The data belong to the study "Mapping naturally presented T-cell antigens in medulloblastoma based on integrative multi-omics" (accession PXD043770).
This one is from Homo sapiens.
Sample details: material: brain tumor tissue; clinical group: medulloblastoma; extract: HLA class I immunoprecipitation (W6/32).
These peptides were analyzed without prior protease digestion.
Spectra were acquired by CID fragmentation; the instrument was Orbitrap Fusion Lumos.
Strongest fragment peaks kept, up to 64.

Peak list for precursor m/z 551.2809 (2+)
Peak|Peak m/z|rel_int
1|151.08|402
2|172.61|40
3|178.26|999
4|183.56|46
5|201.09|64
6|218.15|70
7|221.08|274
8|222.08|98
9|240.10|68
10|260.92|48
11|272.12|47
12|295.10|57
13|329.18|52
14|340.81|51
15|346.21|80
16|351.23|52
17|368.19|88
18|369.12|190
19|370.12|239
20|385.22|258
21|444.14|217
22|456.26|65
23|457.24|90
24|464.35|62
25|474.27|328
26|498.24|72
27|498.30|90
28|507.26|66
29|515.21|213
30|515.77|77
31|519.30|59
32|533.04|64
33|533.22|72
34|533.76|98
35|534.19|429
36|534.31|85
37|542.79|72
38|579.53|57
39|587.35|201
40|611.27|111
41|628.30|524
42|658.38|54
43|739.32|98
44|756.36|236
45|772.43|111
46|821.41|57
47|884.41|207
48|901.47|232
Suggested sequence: AEENALQQKA, 99%
PTMs: none; Elemental formula: C45H76N14O18; Mass error: +0.9 ppm; Bond coverage: 8 of 9; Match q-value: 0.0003; Source protein: Desmoplakin (DSP, P15924); Measured neutral mass: 1100.547 Da
What each peak is: b2 = 201.09 | y2 = 218.15 | y3-NH3 = 329.18 | y3 = 346.21 | internal QQK = 385.22 | y4-H2O = 456.26 | y4-NH3 = 457.24 | y4 = 474.27 | b9-NH3^2 = 498.24 | internal LQQK = 498.30 | b5 = 515.21 | y9^2 = 515.77 | y5 = 587.35 | b6-NH3 = 611.27 | b6 = 628.30 | y6 = 658.38 | b7-NH3 = 739.32 | b7 = 756.36 | y7 = 772.43 | b8 = 884.41 | y8 = 901.47